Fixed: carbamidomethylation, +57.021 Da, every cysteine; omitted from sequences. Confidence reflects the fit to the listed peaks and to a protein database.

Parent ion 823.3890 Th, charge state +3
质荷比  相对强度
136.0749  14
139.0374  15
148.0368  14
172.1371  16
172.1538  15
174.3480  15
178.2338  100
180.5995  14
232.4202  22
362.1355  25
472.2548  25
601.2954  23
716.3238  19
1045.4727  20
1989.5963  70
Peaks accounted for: Imm-Y = 136.0749 | b3-H2O = 362.1355 | y4 = 472.2548 | y5 = 601.2954 | y6 = 716.3238 | y9 = 1045.4727
Proposed sequence: YESIISTLCENLDTLDEPEAR - possible

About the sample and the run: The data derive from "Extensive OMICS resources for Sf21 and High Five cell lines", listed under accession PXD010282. The study's record names Spodoptera frugiperda and Trichoplusia ni. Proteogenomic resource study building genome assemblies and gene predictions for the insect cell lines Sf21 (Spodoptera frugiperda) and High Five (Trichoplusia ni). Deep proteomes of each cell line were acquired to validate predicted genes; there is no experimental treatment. Conditions of this sample: strain: High Five; material: cells; extract: tryptic peptides, high pH reversed-phase prefractionated; method: MaxQuant Andromeda peak list, HCD FTMS. Proteins were proteolysed with trypsin. Fragments with a clear isotope pattern were recalculated as singly charged ions.